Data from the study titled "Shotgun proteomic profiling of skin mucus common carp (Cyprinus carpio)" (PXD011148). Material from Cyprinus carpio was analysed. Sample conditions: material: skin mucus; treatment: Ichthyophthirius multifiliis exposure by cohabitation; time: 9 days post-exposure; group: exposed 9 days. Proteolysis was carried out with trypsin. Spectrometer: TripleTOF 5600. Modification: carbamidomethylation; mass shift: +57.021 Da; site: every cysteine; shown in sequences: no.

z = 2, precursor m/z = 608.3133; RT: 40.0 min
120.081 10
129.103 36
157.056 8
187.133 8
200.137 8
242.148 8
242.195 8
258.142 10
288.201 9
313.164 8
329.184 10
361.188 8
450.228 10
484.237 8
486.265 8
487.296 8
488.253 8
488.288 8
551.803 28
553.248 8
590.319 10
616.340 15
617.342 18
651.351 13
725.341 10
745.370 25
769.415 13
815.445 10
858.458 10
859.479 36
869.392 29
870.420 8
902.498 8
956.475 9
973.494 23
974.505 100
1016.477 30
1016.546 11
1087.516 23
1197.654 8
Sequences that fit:
1) KAFSMAEYLR, 0.90
Mods: none
Theoretical neutral mass: 1214.6118 Da
Share of listed intensity explained: 13%
Cleavages seen: 3 of 9
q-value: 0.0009
Precursor neutral mass: 1214.612 Da
Stretches of unproven order: F3-Y8, L9-R10
Marked peaks:
120.081  immonium F
200.137  b2
288.201  y2
1016.477  y8
1087.516  y9